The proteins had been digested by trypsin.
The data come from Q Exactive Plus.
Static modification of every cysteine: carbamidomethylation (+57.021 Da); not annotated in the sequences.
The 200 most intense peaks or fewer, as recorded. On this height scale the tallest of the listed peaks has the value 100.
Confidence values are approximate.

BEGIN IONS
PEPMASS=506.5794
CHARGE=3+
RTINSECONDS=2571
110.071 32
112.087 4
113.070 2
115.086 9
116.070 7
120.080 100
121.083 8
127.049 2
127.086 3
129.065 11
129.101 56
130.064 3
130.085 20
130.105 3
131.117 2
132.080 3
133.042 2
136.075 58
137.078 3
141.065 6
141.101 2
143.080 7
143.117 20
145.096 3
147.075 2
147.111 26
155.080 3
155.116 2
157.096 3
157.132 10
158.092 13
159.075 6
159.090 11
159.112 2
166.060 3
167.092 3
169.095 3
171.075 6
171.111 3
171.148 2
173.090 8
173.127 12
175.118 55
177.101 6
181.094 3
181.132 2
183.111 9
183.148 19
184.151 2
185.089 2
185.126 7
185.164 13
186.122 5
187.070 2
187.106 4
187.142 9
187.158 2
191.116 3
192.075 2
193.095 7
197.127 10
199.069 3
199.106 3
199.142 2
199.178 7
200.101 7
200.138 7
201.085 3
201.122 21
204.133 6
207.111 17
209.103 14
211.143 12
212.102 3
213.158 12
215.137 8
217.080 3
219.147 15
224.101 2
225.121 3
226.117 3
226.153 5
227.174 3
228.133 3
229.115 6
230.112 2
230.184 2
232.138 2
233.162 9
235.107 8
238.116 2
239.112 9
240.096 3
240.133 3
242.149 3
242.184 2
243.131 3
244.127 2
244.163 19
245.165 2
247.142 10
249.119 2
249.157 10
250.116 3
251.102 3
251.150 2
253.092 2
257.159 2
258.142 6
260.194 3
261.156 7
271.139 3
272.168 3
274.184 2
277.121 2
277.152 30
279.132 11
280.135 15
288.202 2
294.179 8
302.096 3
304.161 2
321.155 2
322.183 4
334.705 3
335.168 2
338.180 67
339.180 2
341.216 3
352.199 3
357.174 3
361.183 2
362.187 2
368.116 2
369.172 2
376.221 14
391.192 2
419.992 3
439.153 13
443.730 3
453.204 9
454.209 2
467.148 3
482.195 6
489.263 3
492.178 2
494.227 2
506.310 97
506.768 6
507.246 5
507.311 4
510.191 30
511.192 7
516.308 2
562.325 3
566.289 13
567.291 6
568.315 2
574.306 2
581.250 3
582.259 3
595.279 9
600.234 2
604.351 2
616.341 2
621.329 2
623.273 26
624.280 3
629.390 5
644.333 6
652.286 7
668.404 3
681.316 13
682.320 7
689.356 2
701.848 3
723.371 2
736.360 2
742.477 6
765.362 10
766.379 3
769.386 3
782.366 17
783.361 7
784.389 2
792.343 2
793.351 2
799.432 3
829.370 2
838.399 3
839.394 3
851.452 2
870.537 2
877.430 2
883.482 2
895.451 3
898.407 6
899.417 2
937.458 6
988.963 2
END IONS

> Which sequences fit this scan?
AHDDAILTDIDYR
Estimated confidence: 99%

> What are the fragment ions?
110.071 → H immonium
112.087 → R-NH3 immonium
136.075 → Y immonium
137.078 → Y immonium isotope
158.092 → y1-NH3
175.118 → y1
209.103 → b2
302.096 → internal-DDA
321.155 → y2-NH3
338.180 → y2
339.180 → y2 isotope
368.116 → internal-HDD
439.153 → b4
453.204 → y3
454.209 → y3 isotope
482.195 → a5
492.178 → b5-H2O
510.191 → b5
511.192 → b5 isotope
566.289 → y4
567.291 → y4 isotope
595.279 → a6
623.273 → b6
624.280 → b6 isotope
681.316 → y5
682.320 → y5 isotope
736.360 → b7
782.366 → y6
877.430 → y7-H2O
895.451 → y7

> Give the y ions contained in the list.
y1, y2, y3, y4, y5, y6 and y7.